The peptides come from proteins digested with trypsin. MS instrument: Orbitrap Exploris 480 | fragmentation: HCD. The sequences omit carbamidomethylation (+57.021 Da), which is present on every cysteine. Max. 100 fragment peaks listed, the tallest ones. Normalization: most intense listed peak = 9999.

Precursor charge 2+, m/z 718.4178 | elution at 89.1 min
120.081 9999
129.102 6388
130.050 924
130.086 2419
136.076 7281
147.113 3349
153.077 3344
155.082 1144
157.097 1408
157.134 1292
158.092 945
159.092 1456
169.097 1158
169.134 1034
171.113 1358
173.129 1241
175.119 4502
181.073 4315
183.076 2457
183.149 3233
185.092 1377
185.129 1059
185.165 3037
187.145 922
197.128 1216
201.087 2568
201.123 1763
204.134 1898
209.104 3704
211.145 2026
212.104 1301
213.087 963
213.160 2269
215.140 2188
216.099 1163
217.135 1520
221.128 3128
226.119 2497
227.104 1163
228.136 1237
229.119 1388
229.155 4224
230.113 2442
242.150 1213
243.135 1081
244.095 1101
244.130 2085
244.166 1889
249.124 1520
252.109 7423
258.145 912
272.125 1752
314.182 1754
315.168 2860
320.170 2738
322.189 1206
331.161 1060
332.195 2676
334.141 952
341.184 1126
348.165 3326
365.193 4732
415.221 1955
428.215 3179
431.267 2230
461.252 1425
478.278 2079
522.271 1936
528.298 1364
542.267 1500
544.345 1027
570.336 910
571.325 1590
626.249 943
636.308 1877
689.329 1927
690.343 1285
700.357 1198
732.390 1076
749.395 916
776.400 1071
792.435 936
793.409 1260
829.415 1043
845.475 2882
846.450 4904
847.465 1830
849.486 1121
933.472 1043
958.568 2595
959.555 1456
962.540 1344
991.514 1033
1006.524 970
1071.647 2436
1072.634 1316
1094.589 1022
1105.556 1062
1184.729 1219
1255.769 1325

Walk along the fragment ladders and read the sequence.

The precursor, m/z 718.4178 with charge state 2+, has neutral mass 1434.821 Da.

Series: y; read from: C-terminus; start: water plus a proton (19.018):
y1 147.113: +128.095 = K
y2 204.134: +57.021 = G
y3 332.195: +128.061 = Q
y4 431.267: +99.072 = V
y5 544.345: +113.078 = L/I
y 845.475: +301.130 = an unassigned stretch
y 958.568: +113.093 = L/I
y 1071.647: +113.079 = L/I
y 1184.729: +113.082 = L/I
y 1255.769: +71.040 = A
Delta mass, final y ion to intact peptide (MH+): 180.06 = H with the terminal +43.01

b series read N-terminus first; origin at a proton (1.007):
b1 181.073: +180.066 = H with the terminal +43.01
b2 252.109: +71.036 = A
b3 365.193: +113.084 = L/I
b4 478.278: +113.085 = L/I
b 793.409: +315.131 = a gap (could be E + W, in either order)

Joining the ladders at b 793.409 and y 845.475: 202.05 = a gap (could be D + S, in either order)
Joining the ladders at b 793.409 and y 544.345: 99.08 = V

Combined: (carb)-HALLL[gap 202.05]VLVQGK. These steps give only the mass of each gap. L stands for leucine or isoleucine, which have the same mass.

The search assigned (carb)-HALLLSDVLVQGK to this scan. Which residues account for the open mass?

The gap of 202.05 is SD, calculated 202.059.
The whole peptide comes to 1434.819 Da, against 1434.821 measured.

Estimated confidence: highly likely
What each peak is:
y1+	147.113
y2+	204.134
y3+	332.195
y4+	431.267
y5+	544.345
y8+	845.475
y9+	958.568
y10+	1071.647
y11+	1184.729
y12+	1255.769
b1+	181.073
b2+	252.109
b3+	365.193
b4+	478.278
b7+	793.409
y1-H2O+	129.102
y1-NH3+	130.086
y3-H2O+	314.182
y3-NH3+	315.168
a1+	153.077
int. LSDV	415.221